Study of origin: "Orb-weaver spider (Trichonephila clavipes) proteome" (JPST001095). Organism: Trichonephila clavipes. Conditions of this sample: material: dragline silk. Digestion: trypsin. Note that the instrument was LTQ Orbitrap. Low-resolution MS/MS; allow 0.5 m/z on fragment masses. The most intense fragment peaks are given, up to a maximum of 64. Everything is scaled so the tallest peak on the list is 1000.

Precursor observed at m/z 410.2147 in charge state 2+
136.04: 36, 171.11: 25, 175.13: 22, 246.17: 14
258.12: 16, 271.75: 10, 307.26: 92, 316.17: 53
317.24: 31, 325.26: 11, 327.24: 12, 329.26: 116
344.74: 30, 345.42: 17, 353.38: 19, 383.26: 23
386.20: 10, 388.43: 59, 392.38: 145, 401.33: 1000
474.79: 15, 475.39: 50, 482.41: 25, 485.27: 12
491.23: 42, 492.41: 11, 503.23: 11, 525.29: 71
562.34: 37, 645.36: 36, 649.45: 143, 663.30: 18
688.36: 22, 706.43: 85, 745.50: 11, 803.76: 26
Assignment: GGYGRPGR (0.98)
Modified residues: none
Calculated mass: 818.4147 Da
Mass error: +0.1 ppm
Intensity explained: 61%
Bonds covered: 2 of 7
Measured neutral mass: 818.415 Da
Order not shown by the fragments: G1-R5, P6-G7
Interpreted peaks:
imm(Y): 136.04
y1: 175.13
a4: 307.26
y3: 329.26
p-H2O++: 401.33
b5: 491.23
b5 isotope: 492.41
y5-NH3: 525.29
b7: 645.36
y6-NH3: 688.36